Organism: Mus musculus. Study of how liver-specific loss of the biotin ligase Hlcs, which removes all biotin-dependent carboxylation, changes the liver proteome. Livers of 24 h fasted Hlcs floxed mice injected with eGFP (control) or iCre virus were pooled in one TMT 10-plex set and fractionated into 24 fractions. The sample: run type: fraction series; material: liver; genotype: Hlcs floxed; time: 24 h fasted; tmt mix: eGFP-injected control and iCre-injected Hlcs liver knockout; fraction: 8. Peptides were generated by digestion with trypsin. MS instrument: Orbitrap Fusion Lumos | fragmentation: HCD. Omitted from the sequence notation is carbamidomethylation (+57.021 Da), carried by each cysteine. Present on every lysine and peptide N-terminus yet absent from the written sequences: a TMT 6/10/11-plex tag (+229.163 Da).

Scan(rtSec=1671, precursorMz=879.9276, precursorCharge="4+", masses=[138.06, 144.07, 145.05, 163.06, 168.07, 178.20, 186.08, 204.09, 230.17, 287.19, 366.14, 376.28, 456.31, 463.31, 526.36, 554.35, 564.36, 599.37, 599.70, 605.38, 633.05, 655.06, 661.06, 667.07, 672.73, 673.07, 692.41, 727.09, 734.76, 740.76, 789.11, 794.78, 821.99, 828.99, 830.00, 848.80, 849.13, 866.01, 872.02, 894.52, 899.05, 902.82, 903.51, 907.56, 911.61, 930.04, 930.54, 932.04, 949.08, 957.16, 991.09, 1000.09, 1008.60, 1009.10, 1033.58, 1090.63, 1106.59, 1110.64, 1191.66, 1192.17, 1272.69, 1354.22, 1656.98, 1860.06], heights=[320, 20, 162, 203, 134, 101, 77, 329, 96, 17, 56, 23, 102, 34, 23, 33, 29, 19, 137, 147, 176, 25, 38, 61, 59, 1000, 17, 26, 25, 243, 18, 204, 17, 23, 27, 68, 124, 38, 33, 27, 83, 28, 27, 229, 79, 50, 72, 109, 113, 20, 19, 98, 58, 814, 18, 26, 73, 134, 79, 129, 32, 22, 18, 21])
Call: GPGIKPN[Glycan:HexNAc2Hex8]QTSK - 90%
Mods: an N-glycan of composition HexNAc2Hex8 on N7; Molecular formula: C136[13C]12H249N20[15N]3O72; Calculated mass: 3515.6844 Da; Error: -0.9 ppm; Explained intensity: 70%; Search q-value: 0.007; Taxon: Mus musculus; Order not shown by the fragments: P2-I4, P6-N7
Assigned peaks: Y1 3+ at 673.07, Y1 2+ at 1009.10, ox HexNAc at 204.09, ox HexNAc fragment at 138.06, Y2 3+ at 740.76, Y0 2+ at 907.56, Y3 3+ at 794.78, Y0 3+ at 605.38, ox HexNAc-2H2O at 168.07, Y2 2+ at 1110.64, Y3 2+ M+1 at 1192.17, Y4 3+ M+1 at 849.13, b5 2+ at 456.31, intact tag at 230.17, Y3 2+ at 1191.66, b5 at 911.61, ox HexNAc-H2O at 186.08, Y4 3+ at 848.80, ox HexHexNAc at 366.14, y2 at 463.31, b4 at 554.35, Y4 2+ at 1272.69, y3 at 564.36, Y5 3+ at 902.82, y6 at 903.51, y1 at 376.28, a4 at 526.36, ox HexNAc fragment at 144.07, y4 at 692.41, b1 at 287.19